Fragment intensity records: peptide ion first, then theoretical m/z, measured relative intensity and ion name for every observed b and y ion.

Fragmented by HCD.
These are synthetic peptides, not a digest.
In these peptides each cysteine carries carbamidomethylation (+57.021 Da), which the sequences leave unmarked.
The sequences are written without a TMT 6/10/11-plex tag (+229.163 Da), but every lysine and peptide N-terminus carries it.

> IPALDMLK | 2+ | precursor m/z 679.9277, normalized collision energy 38
343.2543	100	b1
376.2757	24	y1
440.3070	2	b2
489.3598	11	y2
508.8042	6	y7^2
511.3441	4	b3
620.4003	24	y3
624.4282	3	b4
735.4272	10	y4
739.4551	9	b5
848.5113	6	y5
870.4957	2	b6
919.5484	4	y6
983.5797	2	b7
1016.6012	59	y7

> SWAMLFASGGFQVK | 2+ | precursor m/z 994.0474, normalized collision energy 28
317.2022	32	b1
376.2757	100	y1
475.3441	29	y2
503.2816	27	b2
574.3187	53	b3
603.4027	22	y3
705.3591	60	b4
750.4711	7	y4
807.4926	16	y5
818.4432	75	b5
864.5141	40	y6
951.5461	53	y7
965.5116	62	b6
1022.5832	51	y8
1036.5487	32	b7
1123.5808	18	b8
1169.6516	40	y9
1180.6022	6	b9
1282.7357	14	y10
1384.6921	6	b11
1413.7761	8	y11
1484.8132	8	y12
1611.8191	5	b13

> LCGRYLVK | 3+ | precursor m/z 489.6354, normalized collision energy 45
343.2543	33	b1
358.7074	20	b4^2
376.2757	100	y1
440.2390	5	b5^2
475.3441	51	y2
496.7811	5	b6^2
503.2849	26	b2
560.3064	17	b3
562.8260	3	y7^2
588.4282	22	y3
716.4075	2	b4
751.4915	15	y4
879.4708	2	b5